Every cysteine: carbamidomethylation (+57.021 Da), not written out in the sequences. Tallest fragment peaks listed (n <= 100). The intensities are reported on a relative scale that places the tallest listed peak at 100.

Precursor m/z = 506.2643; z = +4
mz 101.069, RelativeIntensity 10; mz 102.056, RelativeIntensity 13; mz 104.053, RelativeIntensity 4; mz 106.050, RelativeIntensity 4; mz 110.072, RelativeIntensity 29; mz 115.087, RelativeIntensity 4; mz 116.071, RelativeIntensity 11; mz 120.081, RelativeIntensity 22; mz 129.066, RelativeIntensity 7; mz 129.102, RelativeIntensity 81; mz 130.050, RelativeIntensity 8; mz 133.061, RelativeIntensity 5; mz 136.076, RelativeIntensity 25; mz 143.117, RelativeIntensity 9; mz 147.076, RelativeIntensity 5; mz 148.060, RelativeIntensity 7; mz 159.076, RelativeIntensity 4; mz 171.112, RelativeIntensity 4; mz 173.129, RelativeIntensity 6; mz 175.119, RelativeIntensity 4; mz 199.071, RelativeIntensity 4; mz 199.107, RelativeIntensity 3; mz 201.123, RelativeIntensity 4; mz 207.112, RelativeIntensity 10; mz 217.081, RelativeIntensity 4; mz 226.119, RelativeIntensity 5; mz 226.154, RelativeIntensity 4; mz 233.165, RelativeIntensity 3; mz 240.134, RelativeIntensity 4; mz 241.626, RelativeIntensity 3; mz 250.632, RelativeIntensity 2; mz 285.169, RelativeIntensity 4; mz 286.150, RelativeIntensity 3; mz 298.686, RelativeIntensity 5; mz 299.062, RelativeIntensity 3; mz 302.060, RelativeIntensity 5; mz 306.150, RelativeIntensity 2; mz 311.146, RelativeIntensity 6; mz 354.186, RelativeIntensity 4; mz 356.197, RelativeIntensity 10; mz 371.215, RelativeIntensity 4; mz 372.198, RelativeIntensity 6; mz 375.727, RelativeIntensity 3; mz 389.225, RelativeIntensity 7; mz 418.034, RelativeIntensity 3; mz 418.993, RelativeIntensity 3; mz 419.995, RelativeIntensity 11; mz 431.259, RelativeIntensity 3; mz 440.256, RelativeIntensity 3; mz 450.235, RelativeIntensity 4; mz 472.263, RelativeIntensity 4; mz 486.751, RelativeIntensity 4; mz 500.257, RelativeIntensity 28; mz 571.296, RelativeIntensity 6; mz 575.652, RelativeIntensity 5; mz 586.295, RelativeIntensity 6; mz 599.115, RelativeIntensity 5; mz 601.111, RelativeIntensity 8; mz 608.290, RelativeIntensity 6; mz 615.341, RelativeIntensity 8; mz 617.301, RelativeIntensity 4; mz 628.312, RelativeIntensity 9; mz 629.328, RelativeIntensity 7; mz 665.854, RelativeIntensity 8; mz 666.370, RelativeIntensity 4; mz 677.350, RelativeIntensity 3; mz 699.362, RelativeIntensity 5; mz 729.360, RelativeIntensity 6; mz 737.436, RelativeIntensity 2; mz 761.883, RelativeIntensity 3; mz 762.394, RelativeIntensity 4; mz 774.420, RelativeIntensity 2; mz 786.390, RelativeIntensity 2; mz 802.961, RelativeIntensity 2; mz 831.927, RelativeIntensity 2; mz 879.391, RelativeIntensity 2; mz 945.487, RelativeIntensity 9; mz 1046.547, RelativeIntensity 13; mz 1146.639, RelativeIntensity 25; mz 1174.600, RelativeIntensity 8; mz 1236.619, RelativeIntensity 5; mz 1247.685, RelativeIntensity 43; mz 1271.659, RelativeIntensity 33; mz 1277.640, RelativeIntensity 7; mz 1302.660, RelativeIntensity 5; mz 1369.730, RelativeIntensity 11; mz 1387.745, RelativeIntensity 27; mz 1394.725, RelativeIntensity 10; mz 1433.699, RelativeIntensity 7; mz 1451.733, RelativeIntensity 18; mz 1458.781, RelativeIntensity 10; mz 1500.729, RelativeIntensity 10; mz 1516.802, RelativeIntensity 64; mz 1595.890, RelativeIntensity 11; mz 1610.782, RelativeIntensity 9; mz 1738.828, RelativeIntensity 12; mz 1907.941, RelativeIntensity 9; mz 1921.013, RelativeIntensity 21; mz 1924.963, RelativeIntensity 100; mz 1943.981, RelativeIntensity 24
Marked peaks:
106.050: y1
1146.639: y10
1247.685: y11
1394.725: y12
1451.733: y13
761.883: y14²⁺
285.169: b3
372.198: b4
500.257: b5
250.632: b5²⁺
571.296: b6
286.150: b6²⁺
628.312: b7
201.123: y2-H2O
615.341: y11-H2O²⁺
1387.745: y13-CH4SO
1458.781: y14-CH4SO
354.186: b4-H2O
241.626: b5-H2O²⁺
306.150: b7-NH3²⁺
472.263: a5
104.053: Imm-M
136.076: Imm-Y
Sequences that fit:
- RGASQAGM(ox)TGYGRPRQIIS, probability 0.90
Monoisotopic mass: 2021.0225 Da
Precursor mass error: +2.8 ppm
Matched intensity: 24%
Bonds covered: 8 of 18
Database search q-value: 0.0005
Species: Mus musculus
Neutral mass: 2021.028 Da
Order not fixed by the main ion series: R1-A3, G10-I18

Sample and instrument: The sample derives from Mus musculus. A protease was not used on the sample before the peptides were measured. Measurements were performed with Q Exactive as the instrument.